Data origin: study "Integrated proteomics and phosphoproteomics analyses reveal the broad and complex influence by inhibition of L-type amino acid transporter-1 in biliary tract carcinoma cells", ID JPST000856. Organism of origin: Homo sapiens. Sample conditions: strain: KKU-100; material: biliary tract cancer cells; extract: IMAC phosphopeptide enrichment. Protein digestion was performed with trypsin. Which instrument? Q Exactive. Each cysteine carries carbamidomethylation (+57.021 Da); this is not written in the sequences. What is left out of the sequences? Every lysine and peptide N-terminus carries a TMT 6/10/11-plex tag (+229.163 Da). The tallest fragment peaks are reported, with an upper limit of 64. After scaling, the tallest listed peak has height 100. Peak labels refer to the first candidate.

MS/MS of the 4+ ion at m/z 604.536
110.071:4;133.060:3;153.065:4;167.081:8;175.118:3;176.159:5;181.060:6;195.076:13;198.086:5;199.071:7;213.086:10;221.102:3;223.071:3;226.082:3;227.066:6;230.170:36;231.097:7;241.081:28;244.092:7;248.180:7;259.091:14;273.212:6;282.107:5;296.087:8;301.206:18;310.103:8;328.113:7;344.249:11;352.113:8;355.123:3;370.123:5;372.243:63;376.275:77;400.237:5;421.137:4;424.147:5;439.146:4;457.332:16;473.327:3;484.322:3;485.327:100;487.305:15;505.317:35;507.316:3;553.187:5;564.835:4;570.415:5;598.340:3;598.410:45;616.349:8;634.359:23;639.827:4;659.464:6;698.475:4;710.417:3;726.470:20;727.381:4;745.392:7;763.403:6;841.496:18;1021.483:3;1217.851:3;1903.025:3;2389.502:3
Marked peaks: tag ion at 230.170; int. EE-CO at 231.097; int. EE-H2O at 241.081; int. QD at 244.092; int. EE at 259.091; a1 at 273.212; b1 at 301.206; a2 at 344.249; b2 at 372.243; y1 at 376.275; a3 at 457.332; b3 at 485.327; y2-H2O at 487.305; y2 at 505.317; a4 at 570.415; b4 at 598.410; y3-H2O at 616.349; y3 at 634.359; a5 at 698.475; b5 at 726.470; y4-H2O at 745.392; y4 at 763.403; b6 at 841.496; y6 at 1021.483
Proposed peptide: AALIQDQS[Phospho]EEEEEEEK
Conf.: almost certain, 99%
Formula: C92[13C]8H162N21[15N]2O43P
Theoretical neutral mass: 2414.1144 Da
Cleavages seen: 11 of 15
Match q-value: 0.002
Protein's organism: Homo sapiens
Termini: one end was not made by the enzyme